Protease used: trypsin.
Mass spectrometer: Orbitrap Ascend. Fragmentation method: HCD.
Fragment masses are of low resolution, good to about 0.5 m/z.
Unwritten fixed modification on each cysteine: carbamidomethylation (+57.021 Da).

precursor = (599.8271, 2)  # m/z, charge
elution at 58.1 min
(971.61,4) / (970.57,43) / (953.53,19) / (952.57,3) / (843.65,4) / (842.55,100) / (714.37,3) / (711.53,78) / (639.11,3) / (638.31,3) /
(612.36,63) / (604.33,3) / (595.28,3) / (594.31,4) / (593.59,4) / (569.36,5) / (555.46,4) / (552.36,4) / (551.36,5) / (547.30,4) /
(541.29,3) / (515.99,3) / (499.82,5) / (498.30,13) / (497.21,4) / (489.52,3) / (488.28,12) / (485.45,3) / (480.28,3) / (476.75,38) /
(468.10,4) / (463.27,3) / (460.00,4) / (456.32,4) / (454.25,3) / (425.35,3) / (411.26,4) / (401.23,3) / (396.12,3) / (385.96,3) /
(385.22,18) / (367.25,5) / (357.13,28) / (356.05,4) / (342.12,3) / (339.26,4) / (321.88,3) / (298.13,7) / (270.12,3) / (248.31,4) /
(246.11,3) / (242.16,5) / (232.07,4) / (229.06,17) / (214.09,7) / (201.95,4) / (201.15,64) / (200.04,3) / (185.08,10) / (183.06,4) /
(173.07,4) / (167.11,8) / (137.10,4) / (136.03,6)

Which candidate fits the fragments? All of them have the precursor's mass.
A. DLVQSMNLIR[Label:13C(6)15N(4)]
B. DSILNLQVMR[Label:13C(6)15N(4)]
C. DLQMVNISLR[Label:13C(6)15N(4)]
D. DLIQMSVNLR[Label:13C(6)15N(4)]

The answer is C, DLQMVNISLR[Label:13C(6)15N(4)]. b and y ions with a match: 7 for A, 2 for B, 13 for C and 6 for D.

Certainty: almost certain, 99%
Peaks accounted for:
ion	m/z
y(1)-H2O	167.11
y(1)	185.08
a(2)	201.15
b(2)	229.06
y(2)	298.13
b(3)	357.13
y(3)-H2O	367.25
y(3)	385.22
y(8)-H2O++	476.75
y(4)-H2O	480.28
b(4)	488.28
y(4)	498.30
y(5)-H2O	594.31
y(5)	612.36
y(6)	711.53
y(7)	842.55
y(7) isotope	843.65
y(8)-H2O	952.57
y(8)-NH3	953.53
y(8)	970.57
y(8) isotope	971.61